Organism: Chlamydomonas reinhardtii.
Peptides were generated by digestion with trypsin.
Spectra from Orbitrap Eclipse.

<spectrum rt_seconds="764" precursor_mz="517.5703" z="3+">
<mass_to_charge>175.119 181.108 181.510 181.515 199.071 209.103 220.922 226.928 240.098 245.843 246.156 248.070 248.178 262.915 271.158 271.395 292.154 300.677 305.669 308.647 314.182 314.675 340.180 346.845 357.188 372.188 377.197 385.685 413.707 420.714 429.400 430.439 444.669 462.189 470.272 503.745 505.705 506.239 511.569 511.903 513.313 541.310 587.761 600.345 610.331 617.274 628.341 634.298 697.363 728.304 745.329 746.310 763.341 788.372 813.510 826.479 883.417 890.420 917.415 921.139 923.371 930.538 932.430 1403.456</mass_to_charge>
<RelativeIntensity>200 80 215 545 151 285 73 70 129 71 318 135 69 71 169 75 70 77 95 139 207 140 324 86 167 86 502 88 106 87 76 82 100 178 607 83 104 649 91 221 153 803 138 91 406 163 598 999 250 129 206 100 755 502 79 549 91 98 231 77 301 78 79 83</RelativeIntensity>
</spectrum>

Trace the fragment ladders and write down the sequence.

The neutral mass of the precursor (m/z 517.5703, 3+) is 1549.689 Da.

Reading from the C-terminal end, the y series starts at water plus a proton (19.018):
y1 175.119: +156.101 = R
y2 246.156: +71.037 = A
y3 377.197: +131.041 = M
y4 506.239: +129.042 = E
y5 634.298: +128.059 = Q
y6 763.341: +129.043 = E
y7 923.371: +160.030 = C(+57.02)
From the final y ion to the whole peptide (MH+): 627.33 = an unassigned stretch

In the b series, reading runs from the N-terminus and begins at a proton (1.007):
b? 357.188: +356.181 = an unassigned stretch
b? 470.272: +113.084 = L/I
b? 541.310: +71.038 = A
b? 628.341: +87.031 = S
b? 788.372: +160.031 = C(+57.02)
b? 917.415: +129.043 = E

Combined: <356.181>LASC(+57.02)EQEMAR. These steps give only the mass of each gap. Each L may be isoleucine.

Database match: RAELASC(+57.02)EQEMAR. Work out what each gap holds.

Gap 356.181 -> RAE (356.181)
Peptide mass: 1549.698 Da (calculated).

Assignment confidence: 99%
Matched peaks: {"175.119": "y1", "246.156": "y2", "248.070": "internal-SC(+57.02)", "271.158": "b5^2", "305.669": "b6-18^2", "308.647": "y5-18^2", "314.675": "b6^2", "357.188": "b3", "377.197": "y3", "385.685": "b7-18^2", "462.189": "y7^2", "470.272": "b4", "505.705": "y8^2", "506.239": "y4", "511.569": "precursor-18^3", "513.313": "a5", "541.310": "b5", "587.761": "b10^2", "600.345": "a6", "610.331": "b6-18", "617.274": "y5-17", "628.341": "b6", "634.298": "y5", "745.329": "y6-18", "746.310": "y6-17", "763.341": "y6", "788.372": "b7", "917.415": "b8", "923.371": "y7"}